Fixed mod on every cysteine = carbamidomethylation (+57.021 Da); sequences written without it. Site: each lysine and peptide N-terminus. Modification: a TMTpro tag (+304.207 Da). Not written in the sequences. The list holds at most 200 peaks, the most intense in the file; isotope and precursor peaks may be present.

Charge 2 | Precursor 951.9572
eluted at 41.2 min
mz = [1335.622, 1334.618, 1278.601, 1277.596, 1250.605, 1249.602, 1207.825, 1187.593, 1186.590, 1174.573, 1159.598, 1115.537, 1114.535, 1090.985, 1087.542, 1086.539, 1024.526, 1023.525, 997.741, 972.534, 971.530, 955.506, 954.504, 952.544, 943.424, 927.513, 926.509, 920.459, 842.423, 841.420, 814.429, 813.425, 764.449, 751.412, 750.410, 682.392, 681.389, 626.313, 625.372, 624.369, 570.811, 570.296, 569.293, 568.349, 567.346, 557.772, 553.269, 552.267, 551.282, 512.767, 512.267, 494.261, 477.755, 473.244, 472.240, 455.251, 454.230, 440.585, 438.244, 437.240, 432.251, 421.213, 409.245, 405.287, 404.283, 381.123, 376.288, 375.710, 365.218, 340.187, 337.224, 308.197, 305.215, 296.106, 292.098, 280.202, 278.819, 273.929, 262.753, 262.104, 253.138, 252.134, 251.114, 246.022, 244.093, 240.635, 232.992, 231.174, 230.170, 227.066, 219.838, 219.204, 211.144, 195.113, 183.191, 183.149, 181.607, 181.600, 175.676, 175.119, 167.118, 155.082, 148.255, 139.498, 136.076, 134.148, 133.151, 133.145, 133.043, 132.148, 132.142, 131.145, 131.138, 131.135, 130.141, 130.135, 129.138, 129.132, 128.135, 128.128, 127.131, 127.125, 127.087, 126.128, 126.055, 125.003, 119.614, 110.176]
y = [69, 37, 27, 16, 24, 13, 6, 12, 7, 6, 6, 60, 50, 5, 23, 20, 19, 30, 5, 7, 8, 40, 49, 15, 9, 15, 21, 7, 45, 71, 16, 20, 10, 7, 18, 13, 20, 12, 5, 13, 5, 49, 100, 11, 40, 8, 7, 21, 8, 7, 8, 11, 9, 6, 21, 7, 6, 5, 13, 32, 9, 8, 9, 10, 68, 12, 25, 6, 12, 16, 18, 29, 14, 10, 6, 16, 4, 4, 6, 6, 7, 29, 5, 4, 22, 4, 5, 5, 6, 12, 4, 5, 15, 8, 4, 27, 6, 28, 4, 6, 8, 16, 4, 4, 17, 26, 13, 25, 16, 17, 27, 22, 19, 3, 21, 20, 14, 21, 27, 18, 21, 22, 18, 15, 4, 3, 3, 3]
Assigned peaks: tag reporter 126.128; internal-GP-CO 127.087; tag reporter 127.125; tag reporter 127.131; tag reporter 128.128; tag reporter 128.135; tag reporter 129.132; tag reporter 129.138; tag reporter 130.135; tag reporter 130.141; tag reporter 131.135; tag reporter 131.138; tag reporter 131.145; tag reporter 132.142; tag reporter 132.148; imm C(cam) 133.043; tag reporter 133.145; tag reporter 133.151; tag reporter 134.148; imm Y 136.076; internal-GP 155.082; internal-PP-CO 167.118; internal-PI-CO 183.149; internal-PP 195.113; internal-PI 211.144; y2-H2O 244.093; internal-GPP 252.134; internal-GPP isotope 253.138; y2 262.104; whole tag 305.215; internal-PPI 308.197; internal-PIE 340.187; internal-GPPI 365.218; a1 376.288; internal-CYG 381.123; b1 404.283; b1 isotope 405.287; internal-PPIE 437.240; internal-PPIE isotope 438.244; y4-H2O 454.230; y4 472.240; y4 isotope 473.244; y5-H2O 551.282; y5-NH3 552.267; y5-NH3 isotope 553.269; b2 567.346; b2 isotope 568.349; y5 569.293; y5 isotope 570.296; b3 624.369; b3 isotope 625.372; y6 626.313; b4 681.389; b4 isotope 682.392; a5 813.425; a5 isotope 814.429; b5 841.420; b5 isotope 842.423; a6 926.509; a6 isotope 927.513; b6 954.504; b6 isotope 955.506; a7 1086.539; a7 isotope 1087.542; b7 1114.535; b7 isotope 1115.537; a8 1249.602; b8 1277.596; b9 1334.618
What it could be:
  VYGGCLCYGPPIEN [confident, 99%]
PTMs: only the fixed ones
Molecular formula: C78[13C]7H128N18[15N]2O25S2
Calculated mass: 1901.8976 Da
Error: +1.2 ppm
Explained intensity: 73%
Bonds covered: 11 of 13
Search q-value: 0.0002
Source protein: Threonine--tRNA ligase 1, cytoplasmic (Tars1, Q9D0R2)
Neutral mass: 1901.900 Da

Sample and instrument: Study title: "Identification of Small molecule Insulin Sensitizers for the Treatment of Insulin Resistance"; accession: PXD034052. Species: Mus musculus. Sample conditions: multiplex: pooled TMTpro-16plex channels of mixed experimental conditions. Protein cleavage by trypsin. Acquired on Orbitrap Eclipse with HCD.